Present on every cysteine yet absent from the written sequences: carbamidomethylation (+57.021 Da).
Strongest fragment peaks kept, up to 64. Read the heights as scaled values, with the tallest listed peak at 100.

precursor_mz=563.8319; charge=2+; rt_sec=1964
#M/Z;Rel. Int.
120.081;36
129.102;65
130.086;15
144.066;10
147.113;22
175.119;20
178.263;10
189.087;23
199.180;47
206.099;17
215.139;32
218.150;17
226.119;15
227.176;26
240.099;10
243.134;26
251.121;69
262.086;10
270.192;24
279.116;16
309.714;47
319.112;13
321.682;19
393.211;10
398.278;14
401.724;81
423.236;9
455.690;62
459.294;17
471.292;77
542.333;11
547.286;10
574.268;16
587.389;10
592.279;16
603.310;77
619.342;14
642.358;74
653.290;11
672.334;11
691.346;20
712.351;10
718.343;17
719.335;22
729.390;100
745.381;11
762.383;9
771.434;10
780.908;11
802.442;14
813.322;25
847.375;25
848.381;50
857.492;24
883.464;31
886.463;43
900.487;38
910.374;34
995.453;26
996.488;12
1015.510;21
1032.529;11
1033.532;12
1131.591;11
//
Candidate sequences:
* ILK(carb)SPEIQR, probability 90%
Molecular formula: C49H87N15O15; Calculated monoisotopic mass: 1125.6506 Da; Precursor mass error: -1.2 ppm; Intensity explained: 22%; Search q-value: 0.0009; Protein match: Large ribosomal subunit protein uL4 (Rpl4, Q9D8E6); Organism: Mus musculus; Measured neutral mass: 1125.649 Da
Explained peaks: y1 (175.119); a2 (199.180); b2 (227.176); y5++ (321.682); b3 (398.278); y5 (642.358); y6 (729.390); y7-NH3 (883.464); y7 (900.487)

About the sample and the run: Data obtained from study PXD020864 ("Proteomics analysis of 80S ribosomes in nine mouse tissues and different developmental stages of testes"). The sample comes from Mus musculus. 80S monosomes isolated; proteins extracted in urea buffer, trypsin digested, desalted on tC18 Sep-Pak; nanoLC (Easy-nLC 1200, PepMap C18 trap and 25 cm analytical column) coupled to Orbitrap Fusion Lumos. Proteolytic enzyme: trypsin. The measurements used Orbitrap Fusion Lumos as the mass spectrometer and HCD for fragmentation.